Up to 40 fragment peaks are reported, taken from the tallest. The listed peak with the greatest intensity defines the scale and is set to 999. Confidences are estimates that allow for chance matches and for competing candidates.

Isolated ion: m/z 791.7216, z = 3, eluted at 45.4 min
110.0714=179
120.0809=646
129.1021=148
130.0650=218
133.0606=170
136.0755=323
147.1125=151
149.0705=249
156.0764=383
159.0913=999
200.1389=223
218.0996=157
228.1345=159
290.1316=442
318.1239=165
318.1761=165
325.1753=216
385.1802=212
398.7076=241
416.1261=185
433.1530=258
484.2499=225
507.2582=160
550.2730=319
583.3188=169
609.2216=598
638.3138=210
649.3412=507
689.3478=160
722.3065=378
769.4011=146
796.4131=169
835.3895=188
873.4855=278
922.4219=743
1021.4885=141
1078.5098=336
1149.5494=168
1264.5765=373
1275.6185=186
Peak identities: 147.1125: y1+; 318.1761: y3+; 689.3478: y6+; 1275.6185: y11+; 638.3138: y11++; 550.2730: b6+; 649.3412: b7+; 325.1753: b7++; 796.4131: b8+; 398.7076: b8++; 129.1021: y1-H2O+; 110.0714: H immonium; 120.0809: F immonium
Interpretation: HAGGNIVFASGSPFENVELENGK
Match confidence: strong
Cleavages seen: 7 of 22; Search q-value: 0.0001; Measured neutral mass: 2372.143 Da

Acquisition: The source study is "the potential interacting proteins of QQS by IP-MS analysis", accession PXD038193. This sample is of Arabidopsis thaliana origin. Sample details: material: anthers; time: flower stage 12-15; genotype: wild type; extract: anti-FLAG immunoprecipitation. Protease: trypsin. MS2 spectra: HCD, acquired on LTQ.